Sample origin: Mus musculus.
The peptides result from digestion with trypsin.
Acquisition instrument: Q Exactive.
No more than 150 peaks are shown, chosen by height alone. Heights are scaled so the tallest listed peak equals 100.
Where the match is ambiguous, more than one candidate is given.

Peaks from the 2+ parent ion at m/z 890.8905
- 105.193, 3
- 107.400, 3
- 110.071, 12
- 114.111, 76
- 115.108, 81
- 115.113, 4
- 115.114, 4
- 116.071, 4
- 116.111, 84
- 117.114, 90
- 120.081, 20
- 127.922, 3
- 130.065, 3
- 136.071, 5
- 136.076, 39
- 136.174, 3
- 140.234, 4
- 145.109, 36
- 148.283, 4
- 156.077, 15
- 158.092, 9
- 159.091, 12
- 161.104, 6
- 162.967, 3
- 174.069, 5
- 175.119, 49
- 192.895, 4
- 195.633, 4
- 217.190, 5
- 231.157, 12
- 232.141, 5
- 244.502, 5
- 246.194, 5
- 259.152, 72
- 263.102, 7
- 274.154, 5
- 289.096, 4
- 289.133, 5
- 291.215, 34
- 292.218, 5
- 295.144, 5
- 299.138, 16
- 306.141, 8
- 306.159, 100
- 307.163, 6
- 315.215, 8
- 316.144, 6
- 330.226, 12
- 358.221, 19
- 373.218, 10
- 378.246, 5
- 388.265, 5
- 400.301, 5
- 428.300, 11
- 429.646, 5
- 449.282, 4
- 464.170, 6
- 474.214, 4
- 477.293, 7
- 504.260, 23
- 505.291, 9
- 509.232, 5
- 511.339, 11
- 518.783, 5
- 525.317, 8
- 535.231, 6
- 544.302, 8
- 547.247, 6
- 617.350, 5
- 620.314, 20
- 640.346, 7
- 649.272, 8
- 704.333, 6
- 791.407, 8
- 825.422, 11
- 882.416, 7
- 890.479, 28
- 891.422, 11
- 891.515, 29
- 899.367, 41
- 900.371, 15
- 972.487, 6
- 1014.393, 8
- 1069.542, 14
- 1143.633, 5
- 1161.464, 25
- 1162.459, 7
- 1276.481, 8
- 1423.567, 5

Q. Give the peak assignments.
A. 175.119 [y1 +R]; 306.159 [y2 +M]; 535.231 [y4 +ND]; 649.272 [y5 +N]; 899.367 [y7 +SY]; 1014.393 [y8 +D]; 1161.464 [y9 +F]; 1276.481 [y10 +D]; 1423.567 [y11 +F]; 259.152 [b1 +(itraq4)-N]; 358.221 [b2 +V]; 505.291 [b3 +F]; 620.314 [b4 +D]; 882.416 [b6 +FD]; 158.092 [y1-NH3]; 289.133 [y2-NH3]; 231.157 [a1]; 330.226 [a2]; 477.293 [a3]; 263.102 [int(FD)]; 120.081 [imm F]; 136.076 [imm Y]; 145.109 [intact tag]; 114.111 [tag reporter]; 115.108 [tag reporter]; 115.113 [tag reporter]; 115.114 [tag reporter]; 116.111 [tag reporter]; 117.114 [tag reporter]; 307.163 [y2 isotope]; 900.371 [y7 isotope]; 1162.459 [y9 isotope]

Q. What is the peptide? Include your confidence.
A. (itraq4)-NVFDFDSYNNDMR - 0.99

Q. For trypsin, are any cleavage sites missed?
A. None were missed.

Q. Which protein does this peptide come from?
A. von Willebrand factor A domain-containing protein 8 (Vwa8, Q8CC88), residues 1000 to 1012.

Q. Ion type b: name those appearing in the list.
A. b1, b2, b3, b4 and b6.

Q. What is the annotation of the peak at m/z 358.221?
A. At m/z 358.221: b2, corresponding to the first 2 residues (NV), charge 1+.